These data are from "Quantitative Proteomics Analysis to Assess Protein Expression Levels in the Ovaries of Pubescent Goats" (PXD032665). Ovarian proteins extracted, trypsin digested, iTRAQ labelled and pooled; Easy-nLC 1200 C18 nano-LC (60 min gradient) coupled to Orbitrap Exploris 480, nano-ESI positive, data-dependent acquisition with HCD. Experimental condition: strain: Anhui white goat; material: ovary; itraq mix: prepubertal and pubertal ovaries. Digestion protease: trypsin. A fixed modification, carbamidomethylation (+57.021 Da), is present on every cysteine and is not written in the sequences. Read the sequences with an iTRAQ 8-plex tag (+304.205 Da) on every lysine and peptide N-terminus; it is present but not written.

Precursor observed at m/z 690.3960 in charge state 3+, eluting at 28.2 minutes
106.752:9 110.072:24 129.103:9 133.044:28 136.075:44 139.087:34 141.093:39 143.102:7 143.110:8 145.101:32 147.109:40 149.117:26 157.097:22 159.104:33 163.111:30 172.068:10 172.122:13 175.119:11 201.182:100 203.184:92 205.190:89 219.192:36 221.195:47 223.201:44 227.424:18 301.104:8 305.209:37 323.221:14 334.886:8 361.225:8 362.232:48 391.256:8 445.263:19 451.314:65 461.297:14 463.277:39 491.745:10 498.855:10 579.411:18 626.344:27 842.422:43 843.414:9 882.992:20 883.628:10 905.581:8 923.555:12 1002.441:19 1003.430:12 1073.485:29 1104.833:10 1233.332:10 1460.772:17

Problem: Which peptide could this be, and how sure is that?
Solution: GTYTDCAIKK (0.99)

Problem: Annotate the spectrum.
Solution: y1 451.31; y2 883.63; y3^2 498.86; b1 362.23; b2 463.28; b3 626.34; b5 842.42; b6 1002.44; b7 1073.49; b2-H2O 445.26; Imm-C(cam) 133.04; Imm-Y 136.08

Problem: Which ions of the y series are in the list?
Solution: y1, y2 and y3.

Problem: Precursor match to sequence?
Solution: Against the calculated m/z of 690.3991, the error is -4.5 ppm.

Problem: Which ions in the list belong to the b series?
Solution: b1, b2, b3, b5, b6 and b7.